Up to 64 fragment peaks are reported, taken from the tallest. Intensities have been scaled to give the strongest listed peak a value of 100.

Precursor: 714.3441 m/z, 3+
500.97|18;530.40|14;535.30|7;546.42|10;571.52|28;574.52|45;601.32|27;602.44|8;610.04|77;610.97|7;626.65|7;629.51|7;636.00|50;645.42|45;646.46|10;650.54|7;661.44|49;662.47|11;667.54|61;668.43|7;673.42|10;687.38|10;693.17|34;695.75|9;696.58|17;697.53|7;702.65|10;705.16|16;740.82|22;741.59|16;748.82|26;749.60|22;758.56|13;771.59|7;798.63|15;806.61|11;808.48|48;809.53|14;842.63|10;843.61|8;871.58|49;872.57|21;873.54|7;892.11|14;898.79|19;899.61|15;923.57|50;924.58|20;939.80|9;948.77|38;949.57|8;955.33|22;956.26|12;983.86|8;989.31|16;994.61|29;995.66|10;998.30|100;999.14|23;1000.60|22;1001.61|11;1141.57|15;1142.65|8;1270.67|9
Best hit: REFLDPIEM(+15.99)ADYN(+0.98)GNLVK
Match confidence: high
Modified residues: oxidation on M9 and deamidation on N13 | Molecular formula: C94H145N23O32S | Backbone bonds with an ion: 13 of 17 | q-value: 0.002 | Measured neutral mass: 2140.010 Da | Residues whose order the peaks leave open: R1-L4, G14-N15
Peaks accounted for:
| m/z | ion |
|---|---|
| 500.97 | b8^2 |
| 530.40 | y5 |
| 546.42 | b4 |
| 571.52 | y10^2 |
| 574.52 | b9^2 |
| 610.04 | b10^2 |
| 636.00 | y11^2 |
| 645.42 | y6 |
| 646.46 | y6 iso1 |
| 661.44 | b5 |
| 662.47 | b5 iso1 |
| 667.54 | b11^2 |
| 758.56 | b6 |
| 798.63 | y14^2 |
| 806.61 | b13^2 |
| 808.48 | y7 |
| 809.53 | y7 iso1 |
| 871.58 | b7 |
| 872.57 | b7 iso1 |
| 892.11 | b15^2 |
| 923.57 | y8 |
| 924.58 | y8 iso1 |
| 948.77 | b16^2 |
| 994.61 | y9 |
| 995.66 | y9 iso1 |
| 998.30 | b17^2 |
| 1000.60 | b8 |
| 1001.61 | b8 iso1 |
| 1141.57 | y10 |
| 1142.65 | y10 iso1 |
| 1270.67 | y11 |

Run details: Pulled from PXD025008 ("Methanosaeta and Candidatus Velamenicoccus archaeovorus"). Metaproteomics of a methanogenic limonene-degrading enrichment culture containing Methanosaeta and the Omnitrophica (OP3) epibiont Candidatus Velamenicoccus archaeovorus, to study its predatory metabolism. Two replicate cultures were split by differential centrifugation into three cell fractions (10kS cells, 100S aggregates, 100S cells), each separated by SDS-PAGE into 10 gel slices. Experimental condition: run type: fraction series; organism: Methanosaeta and Candidatus Velamenicoccus archaeovorus (enrichment culture); material: cells; medium: methanogenic medium with limonene as carbon source; fraction: gel slice 10. The proteins were cleaved with trypsin. The peptide ions were fragmented by CID; the mass spectrometer was LTQ Orbitrap Velos. Fragment masses are of low resolution, good to about 0.5 m/z.